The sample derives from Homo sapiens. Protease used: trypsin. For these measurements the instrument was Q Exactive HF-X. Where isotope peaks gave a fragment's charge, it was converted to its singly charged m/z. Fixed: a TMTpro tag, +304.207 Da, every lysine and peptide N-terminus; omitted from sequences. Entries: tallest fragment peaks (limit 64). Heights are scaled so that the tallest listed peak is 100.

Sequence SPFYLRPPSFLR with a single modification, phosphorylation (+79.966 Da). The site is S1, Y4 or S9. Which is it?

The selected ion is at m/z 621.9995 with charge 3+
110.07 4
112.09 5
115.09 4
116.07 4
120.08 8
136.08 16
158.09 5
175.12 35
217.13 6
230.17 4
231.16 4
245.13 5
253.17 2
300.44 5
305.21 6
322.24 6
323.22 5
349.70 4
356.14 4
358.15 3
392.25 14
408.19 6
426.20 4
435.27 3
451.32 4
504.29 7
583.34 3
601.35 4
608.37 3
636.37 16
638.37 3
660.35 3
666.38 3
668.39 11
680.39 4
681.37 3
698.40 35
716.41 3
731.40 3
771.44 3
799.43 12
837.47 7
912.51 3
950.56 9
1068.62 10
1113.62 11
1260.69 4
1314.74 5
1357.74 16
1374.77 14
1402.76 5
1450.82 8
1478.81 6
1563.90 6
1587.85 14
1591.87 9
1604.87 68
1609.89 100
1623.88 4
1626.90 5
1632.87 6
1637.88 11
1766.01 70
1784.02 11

b7++ at 583.34, b4 at 799.43 and b6 at 1068.62 can be explained by S9 but not by Y4. The modification must be on S9, not on S1, to fit b1 at 392.25, b3 at 636.37 and b4 at 799.43. Modified at S9: SPFYLRPPS[+79.9663]FLR.

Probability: 99%
Fragment annotation: y1 = 175.12; y3 = 435.27; b1 = 392.25; b3 = 636.37; b4 = 799.43; b6 = 1068.62; b7++ = 583.34; y1-NH3 = 158.09; y4-H3PO4 = 504.29; y5-H3PO4 = 601.35; y6-H3PO4 = 698.40; y6-H3PO4++ = 349.70; y11-H3PO4 = 1374.77; b9-H3PO4++ = 666.38; b10-H3PO4 = 1478.81; a3 = 608.37; a4 = 771.44; PFY internal = 408.19; imm R-NH3 = 112.09; imm F = 120.08; imm Y = 136.08; intact tag = 305.21